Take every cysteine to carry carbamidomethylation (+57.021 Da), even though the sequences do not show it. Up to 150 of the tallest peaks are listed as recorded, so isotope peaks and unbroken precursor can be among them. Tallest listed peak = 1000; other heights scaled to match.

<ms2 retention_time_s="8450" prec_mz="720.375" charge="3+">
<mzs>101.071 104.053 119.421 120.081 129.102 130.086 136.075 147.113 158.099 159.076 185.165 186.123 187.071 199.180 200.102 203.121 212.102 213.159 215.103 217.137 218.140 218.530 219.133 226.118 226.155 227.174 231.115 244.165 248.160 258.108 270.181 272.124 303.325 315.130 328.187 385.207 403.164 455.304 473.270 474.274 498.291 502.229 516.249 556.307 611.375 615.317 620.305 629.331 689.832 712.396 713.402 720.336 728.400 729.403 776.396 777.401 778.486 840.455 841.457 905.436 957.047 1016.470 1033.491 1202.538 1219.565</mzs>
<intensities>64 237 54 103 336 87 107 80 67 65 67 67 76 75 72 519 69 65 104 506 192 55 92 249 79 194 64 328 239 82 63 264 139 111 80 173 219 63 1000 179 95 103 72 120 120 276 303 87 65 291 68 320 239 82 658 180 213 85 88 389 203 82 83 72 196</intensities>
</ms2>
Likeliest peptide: MVDGVLLLVDAQEGVM(+15.99)PQTK (0.99)
Intensity explained: 71%; Cleavages seen: 13 of 19; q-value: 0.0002; Protein match: Large ribosomal subunit assembly factor BipA (typA, B9L646); Position in protein: 90-109; Order taken from the database: M1-V2, D3-G4, L8-V9, D10-A11, G14-V15, P17-Q18
Fragment matches: immonium Q at 101.071; immonium M at 104.053; y1-H2O+ at 129.102; y1-NH3+ at 130.086; y1+ at 147.113; int DA-CO at 159.076; int VL-CO at 185.165; int DA at 187.071; int LL-CO at 199.180; int AQ at 200.102; a2+ at 203.121; int VL at 213.159; int VD at 215.103; int PQ at 226.118; int LL at 227.174; b2+ at 231.115; y2+ at 248.160; int QE at 258.108; int GVL at 270.181; int VDG at 272.124; int DAQ at 315.130; int LVD at 328.187; int DGVL at 385.207; b4+ at 403.164; y4+ at 473.270; y4+ M+1 at 474.274; b5+ at 502.229; y5-CH4SO+ at 556.307; b6+ at 615.317; y5+ at 620.305; y7-CH4SO+ at 712.396; y7-CH4SO+ M+1 at 713.402; b7+ at 728.400; b7+ M+1 at 729.403; y7+ at 776.396; y7+ M+1 at 777.401; y8+ at 905.436; y9-NH3+ at 1016.470; y9+ at 1033.491; y11-NH3+ at 1202.538; y11+ at 1219.565

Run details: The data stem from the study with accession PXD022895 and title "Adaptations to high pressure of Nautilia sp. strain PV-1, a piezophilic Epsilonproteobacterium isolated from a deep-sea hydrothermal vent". Sample species: Nautilia sp. PV-1. Conditions of this sample: strain: PV-1; material: cells; genome: NZ_CP026530. Protein digestion was performed with trypsin. The mass spectrometer used for acquisition was Q Exactive HF.